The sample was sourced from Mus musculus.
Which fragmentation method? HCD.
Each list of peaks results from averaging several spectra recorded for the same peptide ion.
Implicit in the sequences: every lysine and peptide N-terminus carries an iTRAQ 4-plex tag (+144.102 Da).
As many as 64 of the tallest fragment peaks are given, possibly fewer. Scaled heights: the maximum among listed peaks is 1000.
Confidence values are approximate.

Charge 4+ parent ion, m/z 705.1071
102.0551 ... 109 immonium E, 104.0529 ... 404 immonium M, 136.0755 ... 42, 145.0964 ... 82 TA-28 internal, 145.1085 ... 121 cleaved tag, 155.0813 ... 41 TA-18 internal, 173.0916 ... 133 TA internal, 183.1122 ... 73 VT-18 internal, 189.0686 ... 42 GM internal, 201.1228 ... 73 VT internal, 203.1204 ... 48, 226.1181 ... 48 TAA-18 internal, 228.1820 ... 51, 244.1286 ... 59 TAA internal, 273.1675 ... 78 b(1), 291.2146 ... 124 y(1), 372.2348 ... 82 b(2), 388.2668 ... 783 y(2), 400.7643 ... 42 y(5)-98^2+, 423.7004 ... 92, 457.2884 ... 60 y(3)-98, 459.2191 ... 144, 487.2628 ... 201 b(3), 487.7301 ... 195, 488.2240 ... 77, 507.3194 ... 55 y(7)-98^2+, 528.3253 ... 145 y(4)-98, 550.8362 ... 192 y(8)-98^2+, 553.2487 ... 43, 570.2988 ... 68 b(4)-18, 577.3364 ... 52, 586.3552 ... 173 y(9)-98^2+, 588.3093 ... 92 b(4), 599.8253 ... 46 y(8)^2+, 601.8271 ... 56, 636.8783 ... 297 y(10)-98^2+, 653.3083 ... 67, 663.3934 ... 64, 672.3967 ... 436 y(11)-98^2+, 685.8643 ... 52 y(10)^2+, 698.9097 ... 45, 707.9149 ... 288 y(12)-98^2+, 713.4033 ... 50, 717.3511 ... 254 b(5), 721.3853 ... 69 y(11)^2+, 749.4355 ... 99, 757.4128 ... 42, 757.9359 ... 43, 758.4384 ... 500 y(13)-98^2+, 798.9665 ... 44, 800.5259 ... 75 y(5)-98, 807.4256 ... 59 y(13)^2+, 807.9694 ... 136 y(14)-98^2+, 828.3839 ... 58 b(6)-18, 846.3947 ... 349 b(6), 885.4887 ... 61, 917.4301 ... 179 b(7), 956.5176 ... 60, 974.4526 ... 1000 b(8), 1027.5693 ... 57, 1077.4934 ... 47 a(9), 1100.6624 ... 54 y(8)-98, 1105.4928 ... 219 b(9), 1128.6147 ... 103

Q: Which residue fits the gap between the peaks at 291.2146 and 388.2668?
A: The gap comes to 97.0522. The residue that fits is proline (P), residue mass 97.0528.

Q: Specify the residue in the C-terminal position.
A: The residue is lysine (K).

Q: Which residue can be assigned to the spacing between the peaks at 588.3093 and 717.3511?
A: The gap amounts to 129.0418; the matching residue is glutamate (E) at residue mass 129.0426.

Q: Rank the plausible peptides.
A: QVDTEEAGMVTAATASNVKAS[+79.9663]PK
Est. probability: 0.99

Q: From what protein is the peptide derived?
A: PC4 and SFRS1-interacting protein (Psip1, Q99JF8), residues 156 to 178.

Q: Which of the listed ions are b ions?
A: b1, b2, b3, b4, b5, b6, b7, b8 and b9.

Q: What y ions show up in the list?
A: y1, y2, y8, y10, y11 and y13.

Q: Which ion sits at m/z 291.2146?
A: The identity of the m/z 291.2146 peak is y(1): the last residue (K), charge 1+.